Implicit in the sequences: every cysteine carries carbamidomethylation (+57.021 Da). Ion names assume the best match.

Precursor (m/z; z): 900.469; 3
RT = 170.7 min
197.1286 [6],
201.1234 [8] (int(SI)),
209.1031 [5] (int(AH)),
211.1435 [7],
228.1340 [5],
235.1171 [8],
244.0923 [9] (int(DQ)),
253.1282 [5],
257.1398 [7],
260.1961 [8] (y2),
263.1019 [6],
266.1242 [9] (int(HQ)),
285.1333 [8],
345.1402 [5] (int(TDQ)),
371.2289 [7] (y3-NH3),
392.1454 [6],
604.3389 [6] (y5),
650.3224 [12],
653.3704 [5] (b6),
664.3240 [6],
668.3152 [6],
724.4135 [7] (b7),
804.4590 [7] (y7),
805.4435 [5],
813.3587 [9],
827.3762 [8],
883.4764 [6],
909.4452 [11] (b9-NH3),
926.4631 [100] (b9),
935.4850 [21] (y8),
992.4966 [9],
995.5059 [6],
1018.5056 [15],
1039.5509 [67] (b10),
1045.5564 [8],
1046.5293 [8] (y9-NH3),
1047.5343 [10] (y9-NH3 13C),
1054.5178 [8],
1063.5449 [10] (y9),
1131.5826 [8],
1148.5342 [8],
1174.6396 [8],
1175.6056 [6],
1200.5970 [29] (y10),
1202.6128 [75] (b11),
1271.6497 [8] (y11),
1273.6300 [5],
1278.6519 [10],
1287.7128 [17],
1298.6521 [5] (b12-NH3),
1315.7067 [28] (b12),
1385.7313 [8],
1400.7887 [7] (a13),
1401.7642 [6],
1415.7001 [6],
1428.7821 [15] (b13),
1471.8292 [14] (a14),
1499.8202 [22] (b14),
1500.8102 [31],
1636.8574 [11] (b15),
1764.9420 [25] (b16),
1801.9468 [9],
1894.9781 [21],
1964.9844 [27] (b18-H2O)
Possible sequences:
* RPANTLASDIYIIAHQMSITDQIK | probable
Theoretical neutral mass: 2698.4112 Da
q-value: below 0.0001
Protein match: Tegumental antigen (SmTAL11, G4VA28)
Protein's organism: Schistosoma mansoni
Measured neutral mass: 2698.385 Da

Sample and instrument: The sample originates from Schistosoma mansoni. Sample details: material: male posterior third (back end); time: adult, 45 days after mouse infection; sex: male. Digestion: trypsin.